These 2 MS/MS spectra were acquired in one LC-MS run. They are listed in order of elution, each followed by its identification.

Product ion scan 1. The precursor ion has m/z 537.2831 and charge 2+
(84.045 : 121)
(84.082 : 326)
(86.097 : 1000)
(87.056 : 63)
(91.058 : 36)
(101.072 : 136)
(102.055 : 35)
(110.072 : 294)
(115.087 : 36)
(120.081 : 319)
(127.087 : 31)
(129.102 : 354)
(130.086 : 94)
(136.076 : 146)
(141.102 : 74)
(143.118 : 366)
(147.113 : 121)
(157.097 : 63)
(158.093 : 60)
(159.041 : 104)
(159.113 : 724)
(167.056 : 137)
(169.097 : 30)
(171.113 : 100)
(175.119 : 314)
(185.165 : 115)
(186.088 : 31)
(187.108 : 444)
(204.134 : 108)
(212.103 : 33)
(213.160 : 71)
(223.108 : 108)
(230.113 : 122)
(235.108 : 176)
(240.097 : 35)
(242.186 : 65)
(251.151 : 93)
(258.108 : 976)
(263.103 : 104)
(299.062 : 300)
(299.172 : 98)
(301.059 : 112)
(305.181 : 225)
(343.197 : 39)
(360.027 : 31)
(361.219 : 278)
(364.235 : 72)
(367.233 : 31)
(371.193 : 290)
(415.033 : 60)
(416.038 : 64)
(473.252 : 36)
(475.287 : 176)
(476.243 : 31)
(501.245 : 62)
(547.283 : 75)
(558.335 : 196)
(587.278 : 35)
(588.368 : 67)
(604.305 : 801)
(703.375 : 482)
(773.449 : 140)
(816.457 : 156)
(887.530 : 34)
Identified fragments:
y1 +R: 175.119
y3 +SV: 361.219
y4 +D: 476.243
y5 +A: 547.283
y6 +G: 604.305
y7 +V: 703.375
y8 +L: 816.457
b1 +(+43.01)-D: 159.041
b2 +V: 258.108
b3 +L: 371.193
y1-NH3: 158.093
y6-NH3: 587.278
b2-H2O: 240.097
a2: 230.113
a3: 343.197
int VG-CO: 129.102
int VG: 157.097
int SV-CO: 159.113
int SV-H2O: 169.097
int VL-CO: 185.165
int SV: 187.108
int VL: 213.160
imm. L/I: 86.097
What it could be:
#1 (+43.01)-DVLVGADSVR, probability 99%
Chemical formula: C44H76N14O17
Theoretical neutral mass: 1072.5513 Da
Explained intensity: 58%
Neutral mass: 1072.552 Da
Order not fixed by the main ion series: S8-V9

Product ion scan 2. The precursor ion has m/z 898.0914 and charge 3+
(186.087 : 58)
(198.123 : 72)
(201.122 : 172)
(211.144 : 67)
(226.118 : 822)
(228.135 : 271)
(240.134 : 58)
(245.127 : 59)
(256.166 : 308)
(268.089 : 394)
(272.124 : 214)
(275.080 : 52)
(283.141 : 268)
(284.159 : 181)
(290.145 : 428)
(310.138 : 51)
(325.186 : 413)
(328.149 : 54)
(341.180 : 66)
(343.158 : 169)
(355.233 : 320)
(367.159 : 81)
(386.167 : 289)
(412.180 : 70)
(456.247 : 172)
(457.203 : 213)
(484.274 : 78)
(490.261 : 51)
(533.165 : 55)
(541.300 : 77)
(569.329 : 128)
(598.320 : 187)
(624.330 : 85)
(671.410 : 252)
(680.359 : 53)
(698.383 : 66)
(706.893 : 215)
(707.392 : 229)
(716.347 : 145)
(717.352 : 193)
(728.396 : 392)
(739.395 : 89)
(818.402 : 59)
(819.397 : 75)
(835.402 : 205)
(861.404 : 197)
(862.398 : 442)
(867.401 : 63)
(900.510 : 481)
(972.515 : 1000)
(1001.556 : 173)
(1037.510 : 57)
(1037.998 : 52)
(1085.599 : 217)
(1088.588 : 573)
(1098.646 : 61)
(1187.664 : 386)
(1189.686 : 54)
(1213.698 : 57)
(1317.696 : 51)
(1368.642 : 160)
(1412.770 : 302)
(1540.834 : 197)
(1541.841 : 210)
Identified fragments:
y2 +DR: 290.145
y6: 728.396
y8 +PF: 972.515
y9 +L: 1085.599
y10 +K: 1213.698
y13 +PTE: 1540.834
b2 +(+43.01)-DI: 272.124
b3 +N: 386.167
b4 +A: 457.203
int EPT-H2O: 310.138
int EPT: 328.149
int PTEK: 456.247
int NC(+57.02)EE: 533.165
int PTEKL: 569.329
y13 13C: 1541.841
What it could be:
#1 (+43.01)-DINAYNC(+57.02)EEPTEKLPFPIIDDR, probability 90%
Chemical formula: C117H178N30O41S
Theoretical neutral mass: 2691.2486 Da
Explained intensity: 29%
Neutral mass: 2691.252 Da
Order not fixed by the main ion series: D1-I2, Y5-E9, P10-E12, P15-F16, P17-D20, D21-R22

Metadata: The biological material was derived from Homo sapiens. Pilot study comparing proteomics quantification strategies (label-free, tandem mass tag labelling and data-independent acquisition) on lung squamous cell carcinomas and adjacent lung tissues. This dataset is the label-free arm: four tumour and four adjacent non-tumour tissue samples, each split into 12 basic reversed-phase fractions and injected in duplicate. enzyme=trypsin. Peptide fragmentation: HCD.